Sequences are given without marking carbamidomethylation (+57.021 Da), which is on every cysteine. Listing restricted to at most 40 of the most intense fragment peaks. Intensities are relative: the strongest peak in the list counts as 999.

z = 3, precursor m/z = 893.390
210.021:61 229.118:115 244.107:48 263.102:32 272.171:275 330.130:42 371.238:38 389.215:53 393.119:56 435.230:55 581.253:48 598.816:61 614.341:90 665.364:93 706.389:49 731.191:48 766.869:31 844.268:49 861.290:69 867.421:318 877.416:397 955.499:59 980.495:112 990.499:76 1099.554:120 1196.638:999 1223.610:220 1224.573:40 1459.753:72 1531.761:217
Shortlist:
- CEDDNNLCYSALGWISDYLNQK, 0.90
Mods: only the fixed ones
Formula: C114H168N30O41S2
Monoisotopic mass: 2677.1425 Da
Matched intensity: 23%
Bonds covered: 5 of 21
Source protein: Carboxypeptidase (SMACR_01911, A0A8S8ZX07)
Location: 394-415
Protein's organism: Sordaria macrospora
Stretches of unproven order: C1-L12, G13-W14, S16-D17, Y18-L19, N20-K22
Peak identities: 867.421 (y_7); 1223.610 (y_10); 980.495 (y_8); 665.364 (y_5); 389.215 (y_3); 844.268 (b_7-17); 731.191 (b_6-17)

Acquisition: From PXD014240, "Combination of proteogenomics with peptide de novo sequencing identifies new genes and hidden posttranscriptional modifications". In terms of species, the sample is from Sordaria macrospora. Experimental condition: strain: R19027 (wild type); genotype: wild type; genome: PRJNA391581; material: mycelium; time: 7 days; medium: BMM liquid medium; method: trypsin digestion, pH 8. Protease: trypsin.